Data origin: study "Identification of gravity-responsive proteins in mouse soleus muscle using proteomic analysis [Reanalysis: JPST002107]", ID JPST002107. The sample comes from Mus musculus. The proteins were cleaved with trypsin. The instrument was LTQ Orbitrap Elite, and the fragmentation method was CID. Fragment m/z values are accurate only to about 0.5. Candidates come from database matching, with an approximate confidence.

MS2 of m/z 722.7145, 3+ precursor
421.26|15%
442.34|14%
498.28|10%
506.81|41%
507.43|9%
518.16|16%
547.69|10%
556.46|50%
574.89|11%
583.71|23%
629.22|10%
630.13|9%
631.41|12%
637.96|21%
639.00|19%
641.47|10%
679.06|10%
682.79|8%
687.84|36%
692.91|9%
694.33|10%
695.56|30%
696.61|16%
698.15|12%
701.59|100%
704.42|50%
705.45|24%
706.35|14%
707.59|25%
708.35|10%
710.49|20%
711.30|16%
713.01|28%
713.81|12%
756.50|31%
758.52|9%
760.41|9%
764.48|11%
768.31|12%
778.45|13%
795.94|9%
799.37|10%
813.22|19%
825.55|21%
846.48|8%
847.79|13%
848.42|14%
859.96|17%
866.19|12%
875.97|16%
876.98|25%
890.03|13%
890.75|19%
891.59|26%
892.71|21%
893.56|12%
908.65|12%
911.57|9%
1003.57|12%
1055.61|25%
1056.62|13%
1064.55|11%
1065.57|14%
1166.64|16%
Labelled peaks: {"y6": 518.16, "y7": 631.41, "y8": 778.45, "y10": 1055.61, "b5": 641.47, "b7++": 442.34, "b8++": 506.81, "b9++": 556.46, "b10++": 637.96, "b12++": 768.31, "y10 iso1": 1056.62}
Interpretation: [Carbamidomethyl]-RAKDINQEVYNFLATAGAK
Confidence: unlikely
Also possible: RAK[Carbamidomethyl]DINQEVYNFLATAGAK (unlikely); RAKD[Carbamidomethyl]INQEVYNFLATAGAK (unlikely)
These differ only in where the modification sits.
Precursor neutral mass: 2165.122 Da